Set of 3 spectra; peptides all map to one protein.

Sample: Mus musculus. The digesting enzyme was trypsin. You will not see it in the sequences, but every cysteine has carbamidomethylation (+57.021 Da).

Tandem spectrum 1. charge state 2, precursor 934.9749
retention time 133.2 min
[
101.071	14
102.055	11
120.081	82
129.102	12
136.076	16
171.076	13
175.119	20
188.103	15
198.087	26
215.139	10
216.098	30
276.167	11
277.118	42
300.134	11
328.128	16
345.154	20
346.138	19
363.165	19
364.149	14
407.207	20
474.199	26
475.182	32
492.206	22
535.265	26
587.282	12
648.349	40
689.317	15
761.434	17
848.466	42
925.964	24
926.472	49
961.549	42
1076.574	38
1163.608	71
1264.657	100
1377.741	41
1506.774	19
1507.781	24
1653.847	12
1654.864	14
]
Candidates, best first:
1. QSFELTSDLSILQMTR (confidence 0.99)
Ion assignments: y1 at 175.12 | y2 at 276.17 | y3 at 407.21 | y4 at 535.27 | y5 at 648.35 | y6 at 761.43 | y7 at 848.47 | y8 at 961.55 | y9 at 1076.57 | y10 at 1163.61 | y11 at 1264.66 | y12 at 1377.74 | y13 at 1506.77 | y14 at 1653.85 | b2 at 216.10 | b3 at 363.17 | b4 at 492.21 | b2-H2O at 198.09 | b3-H2O at 345.15 | b3-NH3 at 346.14 | b4-H2O at 474.20 | b4-NH3 at 475.18 | b5-H2O at 587.28 | b6-NH3 at 689.32 | a1 at 101.07 | a2 at 188.10 | p-H2O++ at 925.96 | internal LT at 215.14 | internal FE at 277.12 | internal SFE at 364.15 | imm. E at 102.06 | imm. F at 120.08 | p-H2O++ iso1 at 926.47 | y13 iso1 at 1507.78 | y14 iso1 at 1654.86

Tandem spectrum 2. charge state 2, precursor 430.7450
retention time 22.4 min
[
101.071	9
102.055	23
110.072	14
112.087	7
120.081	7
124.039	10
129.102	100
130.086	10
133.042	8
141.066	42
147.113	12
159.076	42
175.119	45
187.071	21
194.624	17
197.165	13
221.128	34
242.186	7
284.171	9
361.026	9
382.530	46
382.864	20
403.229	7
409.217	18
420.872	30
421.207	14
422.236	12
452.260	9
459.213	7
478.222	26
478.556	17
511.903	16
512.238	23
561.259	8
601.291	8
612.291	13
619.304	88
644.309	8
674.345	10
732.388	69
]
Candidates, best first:
1. KLSEVER (confidence 0.90)
Ion assignments: y1 at 175.12 | y3 at 403.23 | y5 at 619.30 | y6 at 732.39 | b2 at 242.19 | y5-H2O at 601.29 | p-NH3++ at 422.24 | imm. E at 102.06 | imm. R-NH3 at 112.09

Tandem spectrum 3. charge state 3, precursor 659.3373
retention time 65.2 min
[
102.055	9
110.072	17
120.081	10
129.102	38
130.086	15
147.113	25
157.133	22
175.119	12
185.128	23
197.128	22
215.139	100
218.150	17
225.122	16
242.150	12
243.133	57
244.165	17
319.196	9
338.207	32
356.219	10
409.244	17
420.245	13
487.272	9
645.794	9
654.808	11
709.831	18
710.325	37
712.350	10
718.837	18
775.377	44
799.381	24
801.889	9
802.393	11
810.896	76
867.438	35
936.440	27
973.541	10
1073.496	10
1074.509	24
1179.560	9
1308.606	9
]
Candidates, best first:
1. ELIALQEDKHSYETTAK (confidence 0.99)
Ion assignments: y1 at 147.11 | y2 at 218.15 | y3 at 319.20 | y4 at 420.25 | y6 at 712.35 | y7 at 799.38 | y8 at 936.44 | y10 at 1179.56 | y11 at 1308.61 | y11++ at 654.81 | y12++ at 718.84 | y13++ at 775.38 | y14++ at 810.90 | y15++ at 867.44 | b2 at 243.13 | b3 at 356.22 | y1-H2O at 129.10 | y1-NH3 at 130.09 | y11-H2O++ at 645.79 | y12-H2O++ at 709.83 | y12-NH3++ at 710.33 | y14-H2O++ at 801.89 | b2-H2O at 225.12 | b3-H2O at 338.21 | b4-H2O at 409.24 | a1 at 102.06 | a2 at 215.14 | internal IA-CO at 157.13 | internal IA at 185.13 | internal LQ at 242.15 | imm. H at 110.07 | y14-H2O++ iso1 at 802.39

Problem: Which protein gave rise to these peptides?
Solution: Sarcolemmal membrane-associated protein (Slmap, Q3URD3).

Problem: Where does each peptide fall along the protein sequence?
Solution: ELIALQEDKHSYETTAK (239-255), KLSEVER (271-277), QSFELTSDLSILQMTR (717-732).

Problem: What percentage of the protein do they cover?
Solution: 40 out of 845 residues (5%).